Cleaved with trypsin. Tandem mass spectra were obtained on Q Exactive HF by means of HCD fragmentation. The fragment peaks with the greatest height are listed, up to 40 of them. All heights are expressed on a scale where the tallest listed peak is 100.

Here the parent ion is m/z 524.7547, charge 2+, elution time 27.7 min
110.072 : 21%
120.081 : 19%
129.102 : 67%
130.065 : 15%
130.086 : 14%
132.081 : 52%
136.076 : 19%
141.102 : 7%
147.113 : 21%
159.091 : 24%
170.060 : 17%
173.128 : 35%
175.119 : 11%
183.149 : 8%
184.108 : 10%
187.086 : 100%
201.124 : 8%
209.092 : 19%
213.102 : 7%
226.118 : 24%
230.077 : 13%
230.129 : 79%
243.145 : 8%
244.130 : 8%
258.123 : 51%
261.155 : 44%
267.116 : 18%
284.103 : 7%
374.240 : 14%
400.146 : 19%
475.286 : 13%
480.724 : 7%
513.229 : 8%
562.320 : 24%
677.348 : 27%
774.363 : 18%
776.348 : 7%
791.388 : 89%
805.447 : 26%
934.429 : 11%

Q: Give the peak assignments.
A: y1 +K = 147.113; y2 +N = 261.155; y3 +L = 374.240; y4 +T = 475.286; y5 +S = 562.320; y6 +D = 677.348; y7 +N = 791.388; b2 +AW = 258.123; y1-H2O = 129.102; y1-NH3 = 130.086; y2-H2O = 243.145; y2-NH3 = 244.130; y7-NH3 = 774.363; y8-NH3²⁺ = 480.724; a2 = 230.129; internal ND = 230.077; imm(W) = 159.091

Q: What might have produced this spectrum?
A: {"AWNDSTLNK": "99%"}

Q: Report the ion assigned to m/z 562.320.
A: It is y5 at m/z 562.320: the last 5 residues (STLNK), charge 1+.

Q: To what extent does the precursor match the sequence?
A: We calculate m/z 524.7565, so the error is -3.5 ppm.

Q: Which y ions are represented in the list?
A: y1, y2, y3, y4, y5, y6 and y7.